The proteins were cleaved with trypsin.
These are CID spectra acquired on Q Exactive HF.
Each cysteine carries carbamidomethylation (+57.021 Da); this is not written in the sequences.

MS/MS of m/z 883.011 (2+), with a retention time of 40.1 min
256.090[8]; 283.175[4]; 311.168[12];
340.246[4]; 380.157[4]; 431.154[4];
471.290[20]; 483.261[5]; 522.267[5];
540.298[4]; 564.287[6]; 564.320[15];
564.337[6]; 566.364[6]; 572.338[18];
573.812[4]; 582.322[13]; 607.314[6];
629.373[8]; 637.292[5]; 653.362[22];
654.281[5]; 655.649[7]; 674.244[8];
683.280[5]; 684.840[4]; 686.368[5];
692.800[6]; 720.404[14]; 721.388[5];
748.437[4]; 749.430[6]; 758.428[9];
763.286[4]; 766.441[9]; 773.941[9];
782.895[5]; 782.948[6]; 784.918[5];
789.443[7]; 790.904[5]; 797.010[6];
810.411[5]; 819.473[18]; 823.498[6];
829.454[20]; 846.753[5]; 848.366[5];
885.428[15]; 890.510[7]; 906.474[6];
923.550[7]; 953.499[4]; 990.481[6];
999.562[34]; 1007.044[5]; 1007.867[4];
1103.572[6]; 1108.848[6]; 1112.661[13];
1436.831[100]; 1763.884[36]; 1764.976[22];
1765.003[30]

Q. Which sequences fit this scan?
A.
- LSQPGVAIGLAWTPLGGK (0.99)

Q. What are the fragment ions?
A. {"y5": 471.290, "y6": 572.338, "y7": 758.428, "y8": 829.454, "y10": 999.562, "y11": 1112.661, "y15": 1436.831, "y16++": 782.948, "b5": 483.261, "b6": 582.322, "b7": 653.362, "b8": 766.441, "y16-H2O++": 773.941, "b3-H2O": 311.168, "b6-H2O": 564.320, "b8-H2O": 748.437, "b8-NH3": 749.430, "prec": 1765.003}

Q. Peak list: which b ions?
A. b5, b6, b7 and b8.